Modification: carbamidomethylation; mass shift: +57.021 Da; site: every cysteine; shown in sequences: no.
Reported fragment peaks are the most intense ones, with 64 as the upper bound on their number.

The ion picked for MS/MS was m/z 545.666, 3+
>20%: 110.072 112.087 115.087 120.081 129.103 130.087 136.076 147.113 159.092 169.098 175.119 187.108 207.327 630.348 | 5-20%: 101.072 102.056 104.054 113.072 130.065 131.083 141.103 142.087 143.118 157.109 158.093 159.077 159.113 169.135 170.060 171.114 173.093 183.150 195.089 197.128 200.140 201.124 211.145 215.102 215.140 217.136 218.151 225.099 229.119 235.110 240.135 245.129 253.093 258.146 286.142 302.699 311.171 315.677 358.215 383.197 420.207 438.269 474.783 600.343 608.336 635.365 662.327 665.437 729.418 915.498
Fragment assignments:
m/z 101.072: immonium Q
m/z 102.056: immonium E
m/z 129.103: y1-H2O
m/z 130.087: y1-NH3
m/z 147.113: y1
m/z 169.135: b3-H2O++
m/z 173.093: y3-H2O++
m/z 218.151: b4-NH3++
m/z 258.146: y2-H2O
m/z 315.677: y6++
m/z 420.207: y4
m/z 630.348: y6
m/z 665.437: b7
m/z 729.418: y7
Sequences that fit: {"LKIPAAAIQVPIGSEK": "90%"}
Modifications: none
Formula: C75H131N19O21
Bond coverage: 5 of 15
Precursor neutral mass: 1633.976 Da

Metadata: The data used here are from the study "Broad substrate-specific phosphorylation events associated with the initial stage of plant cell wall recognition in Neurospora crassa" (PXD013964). The sample material stems from Neurospora crassa. The study asks how Neurospora crassa changes protein phosphorylation in the first minutes after sensing plant cell wall-related sugars. Sucrose-grown wild-type mycelium was starved briefly, then shifted for 2 min to D-galacturonic acid plus L-rhamnose, D-glucose, D-xylose, cellobiose or glucomannodextrins, or kept for 1 h without carbon, with 4 biological replicates. Global proteome and IMAC-enriched phosphoproteome were measured label-free. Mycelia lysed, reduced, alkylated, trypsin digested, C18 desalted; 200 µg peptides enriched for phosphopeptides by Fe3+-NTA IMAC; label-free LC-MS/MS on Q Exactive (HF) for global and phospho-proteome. Conditions of this sample: strain: FGSC 2489; genotype: wild type; medium: Vogel's salts, pre-grown on 2% sucrose; treatment: glucomannodextrins; dose: 2 mM; time: 2 minute; extract: IMAC phosphopeptide enrichment. Enzyme: trypsin.